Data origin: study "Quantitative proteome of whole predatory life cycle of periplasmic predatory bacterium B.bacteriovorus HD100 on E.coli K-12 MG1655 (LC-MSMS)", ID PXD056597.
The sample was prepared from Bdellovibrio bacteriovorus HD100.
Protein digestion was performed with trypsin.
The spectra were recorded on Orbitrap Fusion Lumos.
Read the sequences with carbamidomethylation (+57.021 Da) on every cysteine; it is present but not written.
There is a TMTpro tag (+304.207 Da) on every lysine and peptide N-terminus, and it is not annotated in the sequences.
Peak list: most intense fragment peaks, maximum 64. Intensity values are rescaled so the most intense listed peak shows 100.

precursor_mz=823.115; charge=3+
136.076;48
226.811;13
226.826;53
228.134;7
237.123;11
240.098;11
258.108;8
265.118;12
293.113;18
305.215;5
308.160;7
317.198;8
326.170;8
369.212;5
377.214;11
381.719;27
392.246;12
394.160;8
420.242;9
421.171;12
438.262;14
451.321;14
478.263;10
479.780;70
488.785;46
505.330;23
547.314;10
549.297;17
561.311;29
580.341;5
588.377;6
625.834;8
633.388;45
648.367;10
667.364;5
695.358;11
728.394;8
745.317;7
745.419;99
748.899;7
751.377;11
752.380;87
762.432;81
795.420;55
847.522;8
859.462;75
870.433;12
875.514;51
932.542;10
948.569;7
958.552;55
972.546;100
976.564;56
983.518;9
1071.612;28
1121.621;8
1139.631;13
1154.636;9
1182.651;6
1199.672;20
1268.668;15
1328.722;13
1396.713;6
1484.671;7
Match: SLQELTYEQVINPVATTTR, very high, 99%
Chemical formula: C102[13C]7H180N26[15N]2O36; Matched intensity: 62%; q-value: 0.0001
Labelled peaks: 136.076 -> immonium Y, 228.134 -> internal-QV, 237.123 -> internal-TY-CO, 240.098 -> internal-QE-H2O, 258.108 -> internal-QE, 265.118 -> internal-TY, 293.113 -> internal-YE, 305.215 -> cleaved tag, 369.212 -> internal-PVAT, 377.214 -> y_3, 392.246 -> b_1, 394.160 -> internal-TYE, 421.171 -> internal-YEQ, 478.263 -> y_4, 505.330 -> b_2, 549.297 -> y_5, 633.388 -> b_3, 648.367 -> y_6, 728.394 -> y_7-NH3, 745.419 -> y_7, 762.432 -> b_4, 847.522 -> a_5, 859.462 -> y_8, 875.514 -> b_5, 948.569 -> a_6, 958.552 -> b_6-H2O, 972.546 -> y_9, 976.564 -> b_6, 1071.612 -> y_10, 1121.621 -> b_7-H2O, 1139.631 -> b_7, 1182.651 -> y_11-NH3, 1199.672 -> y_11, 1268.668 -> b_8, 1328.722 -> y_12